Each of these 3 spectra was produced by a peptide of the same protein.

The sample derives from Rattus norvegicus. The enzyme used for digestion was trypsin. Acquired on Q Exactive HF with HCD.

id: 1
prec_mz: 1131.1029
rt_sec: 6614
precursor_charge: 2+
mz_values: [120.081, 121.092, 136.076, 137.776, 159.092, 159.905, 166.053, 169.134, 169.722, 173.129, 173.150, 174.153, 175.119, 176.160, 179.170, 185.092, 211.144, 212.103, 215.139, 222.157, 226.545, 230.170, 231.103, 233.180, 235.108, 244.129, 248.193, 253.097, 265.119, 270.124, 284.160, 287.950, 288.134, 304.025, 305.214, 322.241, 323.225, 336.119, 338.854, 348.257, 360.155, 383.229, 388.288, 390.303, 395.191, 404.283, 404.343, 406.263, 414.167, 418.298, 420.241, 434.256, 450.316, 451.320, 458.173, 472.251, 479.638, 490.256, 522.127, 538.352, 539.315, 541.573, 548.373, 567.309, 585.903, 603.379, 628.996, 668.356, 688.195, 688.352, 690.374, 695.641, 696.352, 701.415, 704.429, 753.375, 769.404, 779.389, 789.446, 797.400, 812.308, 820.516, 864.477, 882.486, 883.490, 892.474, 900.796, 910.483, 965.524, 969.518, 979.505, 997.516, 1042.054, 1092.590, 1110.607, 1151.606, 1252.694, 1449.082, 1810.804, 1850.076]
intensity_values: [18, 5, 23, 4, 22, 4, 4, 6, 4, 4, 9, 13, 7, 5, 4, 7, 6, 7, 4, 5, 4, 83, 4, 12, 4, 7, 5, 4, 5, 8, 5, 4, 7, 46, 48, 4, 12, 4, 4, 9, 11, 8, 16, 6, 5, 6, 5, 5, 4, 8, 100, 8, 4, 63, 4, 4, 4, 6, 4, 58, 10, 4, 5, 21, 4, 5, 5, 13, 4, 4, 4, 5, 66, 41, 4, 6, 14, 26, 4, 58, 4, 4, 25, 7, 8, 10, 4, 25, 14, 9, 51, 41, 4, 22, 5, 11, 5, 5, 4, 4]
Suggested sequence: [TMTpro]-DFETLSIWTYYSK[TMTpro] 0.99
What each peak is: immonium F 120.081, immonium Y 136.076, immonium W 159.092, internal TL 215.139, internal TY 265.119, internal WT-H2O 270.124, internal WT 288.134, tag ion 305.214, internal YYS 414.167, b1 420.241, y1 451.320, y2 538.352, a2 539.315, b2 567.309, a3 668.356, b3 696.352, y3 701.415, a4 769.404, b4-H2O 779.389, b4 797.400, y4 864.477, a5 882.486, b5-H2O 892.474, b5 910.483, y5 965.524, a6 969.518, b6-H2O 979.505, b6 997.516, b7-H2O 1092.590, b7 1110.607, y6 1151.606

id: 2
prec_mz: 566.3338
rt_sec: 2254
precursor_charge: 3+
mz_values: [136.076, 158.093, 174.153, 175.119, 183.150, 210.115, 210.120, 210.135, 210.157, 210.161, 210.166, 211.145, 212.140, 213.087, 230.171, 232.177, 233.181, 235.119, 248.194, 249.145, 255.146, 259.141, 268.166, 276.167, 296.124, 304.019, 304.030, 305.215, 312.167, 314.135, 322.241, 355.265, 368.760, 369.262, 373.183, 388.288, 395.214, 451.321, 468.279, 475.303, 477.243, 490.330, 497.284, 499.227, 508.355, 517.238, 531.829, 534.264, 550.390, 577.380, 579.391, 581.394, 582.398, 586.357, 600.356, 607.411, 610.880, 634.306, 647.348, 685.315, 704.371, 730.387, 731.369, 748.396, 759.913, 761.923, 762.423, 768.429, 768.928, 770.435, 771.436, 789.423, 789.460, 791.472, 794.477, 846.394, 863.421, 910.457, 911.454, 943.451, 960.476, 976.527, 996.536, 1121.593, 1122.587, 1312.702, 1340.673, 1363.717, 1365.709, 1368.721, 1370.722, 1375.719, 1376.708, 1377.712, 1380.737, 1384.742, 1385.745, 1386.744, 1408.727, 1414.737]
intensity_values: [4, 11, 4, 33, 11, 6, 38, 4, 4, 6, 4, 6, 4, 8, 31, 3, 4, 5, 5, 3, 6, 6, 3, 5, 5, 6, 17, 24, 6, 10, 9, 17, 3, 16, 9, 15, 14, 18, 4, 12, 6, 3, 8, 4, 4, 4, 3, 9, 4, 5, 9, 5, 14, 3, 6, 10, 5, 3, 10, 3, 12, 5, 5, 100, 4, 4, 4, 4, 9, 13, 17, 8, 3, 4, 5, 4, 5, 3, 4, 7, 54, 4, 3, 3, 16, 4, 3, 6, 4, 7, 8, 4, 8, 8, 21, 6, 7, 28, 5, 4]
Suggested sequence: [TMTpro]-K[TMTpro]PDTLGSNTR 0.99
What each peak is: y1-NH3 158.093, y1 175.119, y2-NH3 259.141, y2 276.167, internal PDT-H2O 296.124, tag ion 305.215, internal PDT 314.135, b1^2+ 369.262, y3-NH3 373.183, b3^2+ 475.303, y4 477.243, y5-NH3 517.238, y5 534.264, b6^2+ 610.880, y6 647.348, y7-H2O 730.387, y7-NH3 731.369, y7 748.396, y8-NH3 846.394, y8 863.421, y9-NH3 943.451, y9 960.476

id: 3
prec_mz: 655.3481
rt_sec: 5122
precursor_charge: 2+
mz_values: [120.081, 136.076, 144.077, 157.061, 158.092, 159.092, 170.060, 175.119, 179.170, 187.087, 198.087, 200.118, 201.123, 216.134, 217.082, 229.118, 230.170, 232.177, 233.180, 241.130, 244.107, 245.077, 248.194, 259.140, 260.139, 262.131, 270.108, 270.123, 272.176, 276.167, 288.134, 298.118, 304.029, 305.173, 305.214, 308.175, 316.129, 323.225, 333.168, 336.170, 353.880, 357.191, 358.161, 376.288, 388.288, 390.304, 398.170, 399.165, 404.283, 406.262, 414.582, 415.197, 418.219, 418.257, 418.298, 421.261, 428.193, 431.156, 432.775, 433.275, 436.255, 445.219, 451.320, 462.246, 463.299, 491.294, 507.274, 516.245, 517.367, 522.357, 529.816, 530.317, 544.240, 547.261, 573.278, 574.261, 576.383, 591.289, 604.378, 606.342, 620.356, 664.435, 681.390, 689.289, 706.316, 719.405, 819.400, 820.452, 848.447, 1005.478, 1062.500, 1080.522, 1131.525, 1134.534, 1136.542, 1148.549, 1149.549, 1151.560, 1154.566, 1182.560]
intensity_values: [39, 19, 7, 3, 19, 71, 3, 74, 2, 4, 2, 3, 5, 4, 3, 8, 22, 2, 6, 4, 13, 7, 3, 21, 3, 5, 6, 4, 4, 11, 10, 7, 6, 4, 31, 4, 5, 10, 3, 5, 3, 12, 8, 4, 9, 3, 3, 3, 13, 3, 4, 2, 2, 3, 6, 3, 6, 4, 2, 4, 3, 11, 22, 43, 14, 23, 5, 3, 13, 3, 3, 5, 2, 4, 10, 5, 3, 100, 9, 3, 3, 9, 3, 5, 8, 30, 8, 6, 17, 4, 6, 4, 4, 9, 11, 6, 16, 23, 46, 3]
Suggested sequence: [TMTpro]-WIDEWTR 0.99
What each peak is: y1-NH3 158.092, immonium W 159.092, y1 175.119, internal ID-CO 201.123, internal DE-CO 217.082, internal ID 229.118, internal DE 245.077, y2-NH3 259.140, internal WT-CO 260.139, internal WT-H2O 270.123, y2 276.167, internal WT 288.134, internal EW-H2O 298.118, tag ion 305.214, internal EW 316.129, internal IDE 358.161, internal DEW 431.156, y3-NH3 445.219, y3 462.246, a1 463.299, b1 491.294, internal IDEW 544.240, y4-H2O 573.278, y4-NH3 574.261, a2 576.383, y4 591.289, b2 604.378, y5-NH3 689.289, y5 706.316, b3 719.405, y6 819.400, a4 820.452, b4 848.447

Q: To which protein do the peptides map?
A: UDP-glucuronosyltransferase 2B1 (Ugt2b1, P09875).

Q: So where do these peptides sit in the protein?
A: WIDEWTR (93-99), DFETLSIWTYYSK (100-112), KPDTLGSNTR (344-353).

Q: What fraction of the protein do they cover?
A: They cover 30 of 529 residues (6%).